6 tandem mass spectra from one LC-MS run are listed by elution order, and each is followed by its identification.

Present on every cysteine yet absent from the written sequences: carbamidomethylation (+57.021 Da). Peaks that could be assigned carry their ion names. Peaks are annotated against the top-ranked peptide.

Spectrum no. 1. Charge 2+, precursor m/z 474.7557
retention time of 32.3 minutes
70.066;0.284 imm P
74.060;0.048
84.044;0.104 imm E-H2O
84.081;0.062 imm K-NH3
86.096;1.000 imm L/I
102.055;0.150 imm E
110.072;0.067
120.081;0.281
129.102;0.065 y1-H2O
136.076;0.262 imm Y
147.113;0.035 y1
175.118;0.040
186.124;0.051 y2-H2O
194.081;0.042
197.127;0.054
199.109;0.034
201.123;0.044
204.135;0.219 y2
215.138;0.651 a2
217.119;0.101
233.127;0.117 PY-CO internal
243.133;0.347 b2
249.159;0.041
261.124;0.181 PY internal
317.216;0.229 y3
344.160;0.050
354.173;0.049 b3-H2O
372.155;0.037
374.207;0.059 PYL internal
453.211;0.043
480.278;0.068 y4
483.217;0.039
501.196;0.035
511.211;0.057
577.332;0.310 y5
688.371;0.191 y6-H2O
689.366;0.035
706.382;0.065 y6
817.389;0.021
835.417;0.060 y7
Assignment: LEEPYLGK - very high, 99%
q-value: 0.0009
From protein: Complement C3 (C3, P01027)
Order not fixed by the main ion series: none

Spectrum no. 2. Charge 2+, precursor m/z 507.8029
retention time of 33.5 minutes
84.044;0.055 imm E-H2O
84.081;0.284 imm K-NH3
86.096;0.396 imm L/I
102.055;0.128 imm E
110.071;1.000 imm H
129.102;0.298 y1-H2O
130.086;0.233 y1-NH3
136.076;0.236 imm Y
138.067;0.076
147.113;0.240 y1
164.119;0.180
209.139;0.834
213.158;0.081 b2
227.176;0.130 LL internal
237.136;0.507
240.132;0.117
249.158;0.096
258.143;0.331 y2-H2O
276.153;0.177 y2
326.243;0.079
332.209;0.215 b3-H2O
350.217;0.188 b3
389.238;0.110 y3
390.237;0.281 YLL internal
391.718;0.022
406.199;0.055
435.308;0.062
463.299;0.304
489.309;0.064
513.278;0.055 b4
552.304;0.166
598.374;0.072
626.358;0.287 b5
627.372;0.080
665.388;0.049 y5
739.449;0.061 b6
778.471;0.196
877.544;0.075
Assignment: VLHYLLEK - very high, 99%
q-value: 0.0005
Order not fixed by the main ion series: V1-L2

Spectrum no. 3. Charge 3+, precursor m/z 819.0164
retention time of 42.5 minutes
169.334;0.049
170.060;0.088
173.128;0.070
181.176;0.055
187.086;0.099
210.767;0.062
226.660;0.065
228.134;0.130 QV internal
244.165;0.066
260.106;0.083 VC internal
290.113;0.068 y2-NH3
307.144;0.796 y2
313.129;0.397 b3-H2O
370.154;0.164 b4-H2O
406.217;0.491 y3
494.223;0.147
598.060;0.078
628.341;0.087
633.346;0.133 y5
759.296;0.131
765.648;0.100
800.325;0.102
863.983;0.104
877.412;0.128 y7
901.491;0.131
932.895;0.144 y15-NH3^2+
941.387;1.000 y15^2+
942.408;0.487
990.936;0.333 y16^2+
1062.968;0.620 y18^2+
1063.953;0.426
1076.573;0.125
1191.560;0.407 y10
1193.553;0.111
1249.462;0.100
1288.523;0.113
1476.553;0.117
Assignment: GSWGSVCDDNWGEKEDQVVCK - high, 90%
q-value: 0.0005
From protein: CD5 antigen-like (Cd5l, Q9QWK4)
Order not fixed by the main ion series: G1-W3, G4-S5, C7-W11, G12-K14, E15-D16, Q17-V18, C20-K21

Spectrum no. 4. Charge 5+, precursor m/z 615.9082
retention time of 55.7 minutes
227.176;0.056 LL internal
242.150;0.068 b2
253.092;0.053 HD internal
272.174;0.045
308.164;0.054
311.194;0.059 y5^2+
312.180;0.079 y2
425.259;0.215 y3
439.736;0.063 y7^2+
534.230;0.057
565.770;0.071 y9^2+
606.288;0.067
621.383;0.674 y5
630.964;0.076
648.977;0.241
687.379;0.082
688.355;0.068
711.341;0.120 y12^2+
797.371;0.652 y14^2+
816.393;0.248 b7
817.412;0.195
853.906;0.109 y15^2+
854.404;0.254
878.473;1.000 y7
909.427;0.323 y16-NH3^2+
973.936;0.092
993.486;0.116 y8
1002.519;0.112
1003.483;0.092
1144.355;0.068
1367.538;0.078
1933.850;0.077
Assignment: LQETASWLLAQQLGDGSFHDPCPVIHR - high, 90%
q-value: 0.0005
Order not fixed by the main ion series: L1-Q2, E3-W7, L8-Q12, G14-D15, G16-F18, P21-C22, P23-V24, H26-R27

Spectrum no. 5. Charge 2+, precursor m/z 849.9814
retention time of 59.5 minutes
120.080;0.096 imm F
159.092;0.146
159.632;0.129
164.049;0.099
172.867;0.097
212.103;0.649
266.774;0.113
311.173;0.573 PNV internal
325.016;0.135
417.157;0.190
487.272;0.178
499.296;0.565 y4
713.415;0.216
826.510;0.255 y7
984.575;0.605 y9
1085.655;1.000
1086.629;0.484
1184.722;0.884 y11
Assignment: GFPNVVTSAITLPNIR - high, 90%
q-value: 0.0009
From protein: Proteoglycan 4 (Prg4, Q9JM99)
Order not fixed by the main ion series: G1-V5, V6-T7, S8-A9, I10-L12, P13-R16

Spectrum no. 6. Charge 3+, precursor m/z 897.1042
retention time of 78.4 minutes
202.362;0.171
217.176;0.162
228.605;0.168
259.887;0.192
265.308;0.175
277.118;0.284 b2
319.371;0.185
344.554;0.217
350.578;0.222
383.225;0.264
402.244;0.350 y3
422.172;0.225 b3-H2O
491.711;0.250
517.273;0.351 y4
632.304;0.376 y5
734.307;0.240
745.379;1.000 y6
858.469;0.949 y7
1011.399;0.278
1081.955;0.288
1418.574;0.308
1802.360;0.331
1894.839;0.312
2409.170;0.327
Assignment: EFYLFPTVFDENESLLLDDNIR - high, 90%
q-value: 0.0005
From protein: Ceruloplasmin (Cp, Q61147)
Order not fixed by the main ion series: E1-F2, Y3-L15, N20-R22

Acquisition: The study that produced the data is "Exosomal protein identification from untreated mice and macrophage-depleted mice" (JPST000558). Taxonomy: Mus musculus. Exosomes isolated from mouse plasma; proteomic LC-MS/MS on a Q Exactive. Experimental condition: material: plasma-derived exosomes; treatment: macrophage depletion. The protein sample was treated with trypsin for digestion. MS instrument: Q Exactive.